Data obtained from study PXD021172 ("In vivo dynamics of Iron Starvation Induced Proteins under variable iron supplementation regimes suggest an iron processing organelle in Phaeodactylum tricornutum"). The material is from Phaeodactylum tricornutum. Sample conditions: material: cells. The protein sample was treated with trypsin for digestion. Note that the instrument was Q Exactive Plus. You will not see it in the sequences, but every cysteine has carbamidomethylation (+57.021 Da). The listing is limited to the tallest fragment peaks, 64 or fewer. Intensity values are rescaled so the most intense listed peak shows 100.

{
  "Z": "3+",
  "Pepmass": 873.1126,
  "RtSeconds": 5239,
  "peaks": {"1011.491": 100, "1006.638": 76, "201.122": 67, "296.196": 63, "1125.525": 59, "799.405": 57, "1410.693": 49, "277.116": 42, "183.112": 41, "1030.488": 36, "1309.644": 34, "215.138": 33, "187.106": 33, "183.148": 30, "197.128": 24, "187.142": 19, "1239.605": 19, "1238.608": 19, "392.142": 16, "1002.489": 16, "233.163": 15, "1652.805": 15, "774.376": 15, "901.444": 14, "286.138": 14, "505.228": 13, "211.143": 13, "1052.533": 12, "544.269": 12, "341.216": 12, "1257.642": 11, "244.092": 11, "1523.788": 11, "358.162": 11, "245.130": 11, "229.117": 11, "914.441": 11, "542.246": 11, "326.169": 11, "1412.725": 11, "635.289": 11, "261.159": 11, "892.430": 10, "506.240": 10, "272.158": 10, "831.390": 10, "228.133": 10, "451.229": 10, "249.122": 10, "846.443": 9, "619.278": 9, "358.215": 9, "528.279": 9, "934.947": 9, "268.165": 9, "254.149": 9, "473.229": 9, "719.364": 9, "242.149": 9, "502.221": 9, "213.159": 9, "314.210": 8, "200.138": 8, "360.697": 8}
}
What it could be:
  VTLFEDIFEITALNPDGYKFER (prob. 99%)
Formula: C122H181N27O37 | Backbone bonds with an ion: 12 of 21 | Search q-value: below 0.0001 | Neutral mass: 2616.316 Da
Matched peaks: 183.112 b2-18, 187.142 int(TL-28), 197.128 int(TL-18), 200.138 int(LN-28), 201.122 b2, 215.138 int(TL), 228.133 int(LN), 229.117 int(DI), 233.163 int(LF-28), 249.122 int(FE-28), 261.159 int(LF), 277.116 int(FE), 296.196 b3-18, 314.210 b3, 392.142 int(FED), 451.229 y3, 505.228 int(LFED), 506.240 y8(2+), 799.405 y6, 914.441 y7, 1011.491 y8, 1125.525 y9, 1238.608 y10, 1239.605 y10 isotope, 1309.644 y11, 1410.693 y12, 1523.788 y13, 1652.805 y14